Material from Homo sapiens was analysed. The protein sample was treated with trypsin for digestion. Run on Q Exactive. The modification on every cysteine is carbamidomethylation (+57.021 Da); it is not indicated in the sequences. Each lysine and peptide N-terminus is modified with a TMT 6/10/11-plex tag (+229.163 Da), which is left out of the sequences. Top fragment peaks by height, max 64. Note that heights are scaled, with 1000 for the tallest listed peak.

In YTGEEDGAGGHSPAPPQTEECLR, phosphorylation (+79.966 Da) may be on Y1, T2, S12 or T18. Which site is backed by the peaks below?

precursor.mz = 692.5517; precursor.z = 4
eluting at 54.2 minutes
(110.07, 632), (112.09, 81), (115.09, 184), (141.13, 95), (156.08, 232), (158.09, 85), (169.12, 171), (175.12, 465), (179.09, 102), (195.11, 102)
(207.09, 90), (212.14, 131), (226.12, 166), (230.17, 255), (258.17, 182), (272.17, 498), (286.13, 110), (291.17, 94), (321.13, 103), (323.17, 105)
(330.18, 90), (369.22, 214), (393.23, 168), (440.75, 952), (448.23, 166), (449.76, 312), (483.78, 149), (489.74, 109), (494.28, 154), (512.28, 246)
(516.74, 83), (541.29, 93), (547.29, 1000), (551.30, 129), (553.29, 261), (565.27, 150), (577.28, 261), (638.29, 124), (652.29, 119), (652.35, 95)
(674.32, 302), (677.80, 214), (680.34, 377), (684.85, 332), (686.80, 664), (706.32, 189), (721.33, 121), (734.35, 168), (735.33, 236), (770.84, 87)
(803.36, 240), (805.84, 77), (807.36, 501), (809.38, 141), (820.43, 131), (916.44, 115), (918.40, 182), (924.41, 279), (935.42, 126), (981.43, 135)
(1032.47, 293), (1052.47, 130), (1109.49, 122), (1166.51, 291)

The modified residue is S12: YTGEEDGAGGHS(+79.97)PAPPQTEECLR. Supporting ion data: y9++ at 565.27, y6 at 807.36 and y8 at 1032.47. Fit: S12, not T18. Judged by b4 at 680.34, b6 at 924.41 and b10 at 1166.51, the fit is to S12 and not to T2. The fragment evidence, b4 at 680.34, b6 at 924.41 and b10 at 1166.51, agrees with S12 but not with Y1.

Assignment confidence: very strong, 99%
Assigned peaks:
686.80  b12-H3PO4++
110.07  imm. H
807.36  y6
175.12  y1
680.34  b4
1032.47  y8
1166.51  b10
924.41  b6
577.28  y4
230.17  whole tag
735.33  b13-H3PO4++
706.32  y5
918.40  y7-NH3
393.23  b1
226.12  internal-PQ
448.23  y3
494.28  b2
565.27  y9++
809.38  b5
981.43  b7
1052.47  b8
551.30  b3
935.42  y7
1109.49  b9
652.29  b11++
323.17  internal-PPQ
195.11  internal-PP
652.35  a4
770.84  b14-H3PO4++
158.09  y1-NH3
516.74  y8++
112.09  imm. R-NH3